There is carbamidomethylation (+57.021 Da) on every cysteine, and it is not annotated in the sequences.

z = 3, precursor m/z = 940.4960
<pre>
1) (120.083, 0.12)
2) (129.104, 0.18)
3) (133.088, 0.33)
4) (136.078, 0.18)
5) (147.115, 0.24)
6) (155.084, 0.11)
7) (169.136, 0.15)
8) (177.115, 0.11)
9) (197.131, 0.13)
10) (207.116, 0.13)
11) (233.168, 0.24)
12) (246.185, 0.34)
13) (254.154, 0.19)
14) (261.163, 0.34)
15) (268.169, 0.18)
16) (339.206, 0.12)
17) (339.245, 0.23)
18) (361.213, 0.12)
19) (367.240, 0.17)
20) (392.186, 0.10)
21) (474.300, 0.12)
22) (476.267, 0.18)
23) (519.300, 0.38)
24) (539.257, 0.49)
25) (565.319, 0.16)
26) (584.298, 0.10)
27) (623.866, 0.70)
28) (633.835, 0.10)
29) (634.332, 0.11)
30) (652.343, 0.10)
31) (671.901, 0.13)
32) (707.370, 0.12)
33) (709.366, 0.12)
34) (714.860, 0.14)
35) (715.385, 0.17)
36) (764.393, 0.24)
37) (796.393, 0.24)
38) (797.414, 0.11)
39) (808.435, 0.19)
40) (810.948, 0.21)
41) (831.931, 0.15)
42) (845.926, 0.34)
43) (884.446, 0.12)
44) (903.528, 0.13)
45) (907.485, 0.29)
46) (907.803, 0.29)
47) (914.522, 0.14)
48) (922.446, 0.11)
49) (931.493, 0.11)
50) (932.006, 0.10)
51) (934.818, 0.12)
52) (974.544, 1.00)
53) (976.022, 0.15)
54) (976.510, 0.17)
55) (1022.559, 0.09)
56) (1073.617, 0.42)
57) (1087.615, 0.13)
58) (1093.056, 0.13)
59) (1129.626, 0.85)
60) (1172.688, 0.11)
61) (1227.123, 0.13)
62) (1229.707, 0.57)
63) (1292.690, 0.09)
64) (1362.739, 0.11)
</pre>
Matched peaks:
147.115: y1 +K
246.185: y2 +V
361.213: y3 +D
474.300: y4 +I
903.528: y9
1129.626: y11 +PE
565.319: y11 2+
1292.690: y12 +Y
1227.123: y22 2+
197.131: b2 +VP
254.154: b3 +G
367.240: b4 +I
633.835: b12 2+
707.370: b13 2+ +F
764.393: b14 2+ +N
845.926: b15 2+ +Y
129.104: y1-H2O
169.136: a2
339.245: a4
934.818: precursor-NH3 3+
268.169: int. PGI
339.206: int. PGIA
120.083: imm F
136.078: imm Y
634.332: b12 2+ M+1
What it could be:
  VPGIAATKFDHEFNYPESAASIIDVK, probability 0.90
Modifications: none | Elemental formula: C129H195N31O40 | Monoisotopic mass: 2818.4178 Da | Mass error: +17.2 ppm | Explained intensity: 36% | Bonds covered: 12 of 25
Probably co-isolated: FLYDLGVVPTKEPFQK/2 at m/z 941.03, with b2 261.163, y4 519.300, b4 539.257, b5 652.343, b6 709.366, b7 808.435, y8 974.544, y9 1073.617, y10 1172.688, y11 1229.707

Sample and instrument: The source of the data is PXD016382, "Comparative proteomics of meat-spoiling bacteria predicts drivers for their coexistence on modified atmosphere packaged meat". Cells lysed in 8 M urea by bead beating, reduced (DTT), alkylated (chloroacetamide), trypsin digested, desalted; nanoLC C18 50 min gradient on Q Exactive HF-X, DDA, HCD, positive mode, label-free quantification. The sample: material: bacterial cells; medium: meat simulation medium; time: exponential growth phase. Peptides were generated by digestion with trypsin. Setup: Q Exactive HF-X, HCD.